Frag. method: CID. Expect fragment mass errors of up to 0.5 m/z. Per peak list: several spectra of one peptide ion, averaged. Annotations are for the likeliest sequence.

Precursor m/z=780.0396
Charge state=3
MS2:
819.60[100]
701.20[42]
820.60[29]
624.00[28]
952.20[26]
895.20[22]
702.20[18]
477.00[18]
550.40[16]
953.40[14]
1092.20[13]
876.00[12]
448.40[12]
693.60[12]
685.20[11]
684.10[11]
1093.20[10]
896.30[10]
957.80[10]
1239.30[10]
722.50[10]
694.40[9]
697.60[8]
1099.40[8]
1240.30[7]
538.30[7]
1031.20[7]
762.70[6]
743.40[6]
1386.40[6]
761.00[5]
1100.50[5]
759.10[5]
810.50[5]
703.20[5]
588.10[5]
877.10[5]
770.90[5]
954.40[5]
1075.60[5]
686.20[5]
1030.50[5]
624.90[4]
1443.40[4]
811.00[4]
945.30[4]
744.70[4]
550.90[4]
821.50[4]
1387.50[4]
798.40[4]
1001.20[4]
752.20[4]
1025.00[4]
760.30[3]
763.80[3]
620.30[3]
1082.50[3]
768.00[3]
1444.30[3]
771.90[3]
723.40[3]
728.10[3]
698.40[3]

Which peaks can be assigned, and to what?
| m/z | ion |
|---|---|
| 685.20 | y5 |
| 895.20 | y7 |
| 448.40 | y7^2+ |
| 952.20 | y8 |
| 477.00 | y8^2+ |
| 1099.40 | y9 |
| 550.40 | y9^2+ |
| 624.00 | y10^2+ |
| 697.60 | y11^2+ |
| 819.60 | y13^2+ |
| 876.00 | y14^2+ |
| 957.80 | y15^2+ |
| 588.10 | b4 |
| 701.20 | b5 |
| 945.30 | b7 |
| 1092.20 | b8 |
| 1239.30 | b9 |
| 620.30 | b9^2+ |
| 1386.40 | b10 |
| 693.60 | b10^2+ |
| 1443.40 | b11 |
| 722.50 | b11^2+ |
| 1025.00 | b16^2+ |
| 684.10 | b5-17 |
| 686.20 | y5 isotope |
| 702.20 | b5 isotope |
| 896.30 | y7 isotope |
| 1093.20 | b8 isotope |
| 1100.50 | y9 isotope |
| 1240.30 | b9 isotope |
| 1387.50 | b10 isotope |
| 1444.30 | b11 isotope |

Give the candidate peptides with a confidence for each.
YNFYLPFFFFGPIM(+15.99)TFDR
Certainty: firm

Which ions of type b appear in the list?
b4, b5, b7, b8, b9, b10, b11 and b16.